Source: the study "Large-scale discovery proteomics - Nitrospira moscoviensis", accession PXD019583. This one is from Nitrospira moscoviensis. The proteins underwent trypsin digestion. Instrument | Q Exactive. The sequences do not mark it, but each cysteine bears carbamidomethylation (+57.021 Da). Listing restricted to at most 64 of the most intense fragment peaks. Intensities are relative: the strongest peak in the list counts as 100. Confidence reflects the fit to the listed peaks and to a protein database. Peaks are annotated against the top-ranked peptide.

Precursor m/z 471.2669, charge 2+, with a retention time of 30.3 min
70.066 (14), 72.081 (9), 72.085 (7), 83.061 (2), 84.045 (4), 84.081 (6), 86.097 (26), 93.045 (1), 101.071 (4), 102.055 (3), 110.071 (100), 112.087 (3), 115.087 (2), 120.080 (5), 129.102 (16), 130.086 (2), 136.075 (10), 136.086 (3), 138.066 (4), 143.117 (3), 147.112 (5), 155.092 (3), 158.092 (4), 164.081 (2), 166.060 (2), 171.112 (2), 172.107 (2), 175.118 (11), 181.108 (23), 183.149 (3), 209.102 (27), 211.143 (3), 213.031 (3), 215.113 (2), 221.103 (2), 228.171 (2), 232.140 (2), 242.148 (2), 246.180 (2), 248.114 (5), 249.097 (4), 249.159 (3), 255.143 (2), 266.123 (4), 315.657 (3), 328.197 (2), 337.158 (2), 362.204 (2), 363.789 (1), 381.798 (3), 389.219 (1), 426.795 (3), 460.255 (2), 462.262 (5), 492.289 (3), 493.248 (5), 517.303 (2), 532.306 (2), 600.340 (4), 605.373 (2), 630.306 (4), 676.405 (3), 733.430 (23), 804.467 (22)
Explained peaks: 175.118 y1 +R; 232.140 y2 +G; 492.289 y4 +FL; 605.373 y5 +L; 676.405 y6 +A; 733.430 y7 +G; 804.467 y8 +A; 209.102 b2 +HA; 266.123 b3 +G; 337.158 b4 +A; 158.092 y1-NH3; 215.113 y2-NH3; 328.197 y3-NH3; 248.114 b3-H2O; 181.108 a2; 462.262 parent-H2O 2+; 143.117 internal LG-CO; 171.112 internal LG; 242.148 internal GAL; 86.097 imm(L/I); 110.071 imm(H); 112.087 imm(R-NH3); 120.080 imm(F)
First choice: HAGALFLGR
Assignment confidence: confident
Next best: none
Mods: none
Molecular formula: C43H68N14O10
Calculated monoisotopic mass: 940.5243 Da
Precursor error: -5.3 ppm
Explained intensity: 64%
Cleavages seen: 7 of 8
From protein: Histidinol dehydrogenase (hisD, A0A0K2G8J1)
Position in protein: 343-351
Order not fixed by the main ion series: F6-L7